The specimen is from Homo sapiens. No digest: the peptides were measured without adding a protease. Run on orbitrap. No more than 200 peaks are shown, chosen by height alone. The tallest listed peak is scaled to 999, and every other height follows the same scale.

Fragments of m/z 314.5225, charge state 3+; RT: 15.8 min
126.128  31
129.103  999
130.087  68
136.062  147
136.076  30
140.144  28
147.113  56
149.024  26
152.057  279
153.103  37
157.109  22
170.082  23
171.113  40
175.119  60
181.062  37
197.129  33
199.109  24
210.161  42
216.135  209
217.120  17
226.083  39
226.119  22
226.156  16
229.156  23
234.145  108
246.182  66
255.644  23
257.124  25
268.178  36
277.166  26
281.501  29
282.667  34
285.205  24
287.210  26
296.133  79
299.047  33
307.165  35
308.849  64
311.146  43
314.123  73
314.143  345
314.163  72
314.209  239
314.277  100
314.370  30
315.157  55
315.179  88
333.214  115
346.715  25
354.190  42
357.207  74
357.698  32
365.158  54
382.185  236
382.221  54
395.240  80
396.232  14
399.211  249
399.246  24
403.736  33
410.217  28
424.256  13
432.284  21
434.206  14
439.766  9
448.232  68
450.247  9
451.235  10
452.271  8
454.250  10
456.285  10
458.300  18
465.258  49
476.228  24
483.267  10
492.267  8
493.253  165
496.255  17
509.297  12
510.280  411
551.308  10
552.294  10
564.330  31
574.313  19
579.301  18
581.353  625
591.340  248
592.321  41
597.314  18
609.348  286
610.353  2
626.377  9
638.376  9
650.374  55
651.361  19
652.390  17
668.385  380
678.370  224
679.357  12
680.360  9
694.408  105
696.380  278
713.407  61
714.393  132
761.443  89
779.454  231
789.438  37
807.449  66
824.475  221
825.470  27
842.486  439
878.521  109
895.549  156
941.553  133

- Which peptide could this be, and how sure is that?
  1. [Gln->pyro-Glu]-QNRKVSKV | 99%

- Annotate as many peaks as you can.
  246.182 -> y2 +KV | 333.214 -> y3 +S | 432.284 -> y4 +V | 226.083 -> b2 +[Gln->pyro-Glu]-QN | 382.185 -> b3 +R | 510.280 -> b4 +K | 255.644 -> b4^2 | 609.348 -> b5 +V | 696.380 -> b6 +S | 824.475 -> b7 +K | 229.156 -> y2-NH3 | 365.158 -> b3-NH3 | 492.267 -> b4-H2O | 493.253 -> b4-NH3 | 591.340 -> b5-H2O | 592.321 -> b5-NH3 | 678.370 -> b6-H2O | 679.357 -> b6-NH3 | 807.449 -> b7-NH3 | 403.736 -> b7-H2O^2 | 354.190 -> a3 | 581.353 -> a5 | 668.385 -> a6 | 308.849 -> p-NH3^3 | 941.553 -> p | 399.246 -> int. NRK | 610.353 -> b5+i | 680.360 -> b6-NH3+i

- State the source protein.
  DNA-binding protein inhibitor ID-1 (ID1, P41134), residues 85 to 92.